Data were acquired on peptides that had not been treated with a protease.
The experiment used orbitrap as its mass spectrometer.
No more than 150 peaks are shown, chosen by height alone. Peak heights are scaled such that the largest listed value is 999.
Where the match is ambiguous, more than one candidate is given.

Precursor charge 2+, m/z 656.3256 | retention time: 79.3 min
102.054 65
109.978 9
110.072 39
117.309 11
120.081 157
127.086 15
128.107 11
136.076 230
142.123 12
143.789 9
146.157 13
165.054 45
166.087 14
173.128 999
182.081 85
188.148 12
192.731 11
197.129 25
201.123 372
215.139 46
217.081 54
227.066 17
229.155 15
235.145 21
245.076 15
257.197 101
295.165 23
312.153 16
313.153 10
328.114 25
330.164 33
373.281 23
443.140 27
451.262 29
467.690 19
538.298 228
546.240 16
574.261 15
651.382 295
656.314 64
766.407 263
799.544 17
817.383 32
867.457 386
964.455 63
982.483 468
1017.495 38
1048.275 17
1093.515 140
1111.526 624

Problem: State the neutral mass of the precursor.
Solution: The neutral mass is 1310.637 Da, from (m/z − 1.00728) × 2.

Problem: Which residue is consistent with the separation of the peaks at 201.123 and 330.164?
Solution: The match is glutamate (E): gap 129.041, residue mass 129.043.

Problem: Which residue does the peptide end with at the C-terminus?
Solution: Tyrosine [Y].

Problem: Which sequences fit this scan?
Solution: SLEDTDLSRLY (very strong, 99%)

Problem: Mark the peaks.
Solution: [(182.08, "y1"), (295.17, "y2"), (451.26, "y3"), (538.30, "y4"), (651.38, "y5"), (766.41, "y6"), (867.46, "y7"), (982.48, "y8"), (1111.53, "y9"), (201.12, "b2"), (330.16, "b3"), (546.24, "b5"), (1093.52, "y9-H2O"), (312.15, "b3-H2O"), (173.13, "a2"), (217.08, "internal-DT"), (227.07, "internal-ED-H2O"), (245.08, "internal-ED"), (102.05, "Imm-E"), (136.08, "Imm-Y")]

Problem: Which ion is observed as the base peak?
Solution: The annotation at m/z 173.128 is a2, which stands for the first 2 residues (SL), charge 1+, minus CO.